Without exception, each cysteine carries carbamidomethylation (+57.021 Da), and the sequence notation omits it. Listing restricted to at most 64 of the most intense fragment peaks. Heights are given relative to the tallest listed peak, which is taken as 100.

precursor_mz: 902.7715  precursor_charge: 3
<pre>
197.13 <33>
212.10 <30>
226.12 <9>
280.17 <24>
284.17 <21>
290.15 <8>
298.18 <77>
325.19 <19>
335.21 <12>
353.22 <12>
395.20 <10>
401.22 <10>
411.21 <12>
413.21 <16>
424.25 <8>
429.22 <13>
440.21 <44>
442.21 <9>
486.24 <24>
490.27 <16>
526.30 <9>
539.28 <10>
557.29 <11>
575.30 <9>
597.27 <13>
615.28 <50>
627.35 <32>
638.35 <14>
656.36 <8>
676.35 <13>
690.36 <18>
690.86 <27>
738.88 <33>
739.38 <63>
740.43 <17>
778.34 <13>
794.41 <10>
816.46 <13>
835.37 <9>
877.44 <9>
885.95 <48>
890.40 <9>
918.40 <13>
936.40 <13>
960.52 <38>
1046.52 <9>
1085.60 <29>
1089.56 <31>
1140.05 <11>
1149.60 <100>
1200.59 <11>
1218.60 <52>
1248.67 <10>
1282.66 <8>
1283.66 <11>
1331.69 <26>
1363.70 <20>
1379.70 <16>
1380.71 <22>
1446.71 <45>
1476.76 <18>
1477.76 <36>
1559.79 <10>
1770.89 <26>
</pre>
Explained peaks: 197.13 b2 | 212.10 internal-PN | 280.17 b3-H2O | 284.17 y2 | 298.18 b3 | 325.19 internal-PNI | 395.20 y3-H2O | 401.22 a4 | 411.21 b4-H2O | 413.21 y3 | 429.22 b4 | 440.21 internal-PNID | 486.24 b5 | 526.30 y4 | 597.27 b6-H2O | 615.28 b6 | 627.35 y5 | 740.43 y6 | 778.34 b7 | 835.37 b8 | 877.44 y15-NH3^2 | 885.95 y15^2 | 918.40 b9-H2O | 960.52 y8 | 1046.52 y18^2 | 1089.56 y9 | 1200.59 y10-H2O | 1218.60 y10 | 1331.69 y11 | 1446.71 y12 | 1559.79 y13 | 1770.89 y15
Candidate: (+26)-LGTMGEYGTPNIDIEEGYITIEHK
Confidence in the match: very likely, 90%
PTMs: an acetaldehyde adduct on the N-terminus
Monoisotopic mass: 2705.2894 Da
Precursor mass error: +1.2 ppm
Matched intensity: 57%
Protein match: Sulfolipid biosynthesis protein SqdB (sqdB, P73128)
Organism: Synechocystis sp.

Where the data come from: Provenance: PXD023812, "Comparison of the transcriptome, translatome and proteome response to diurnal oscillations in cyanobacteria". The sample is from Synechocystis sp. PCC 6803 substr. GT-I. Sample conditions: strain: PCC 6803 substrain GT-I; material: cells; medium: BG-11; setting: turbidostat photobioreactor, artificial day-night light regime, 7% CO2. Peptides were generated by digestion with trypsin. MS/MS on Q Exactive HF, fragmentation by HCD.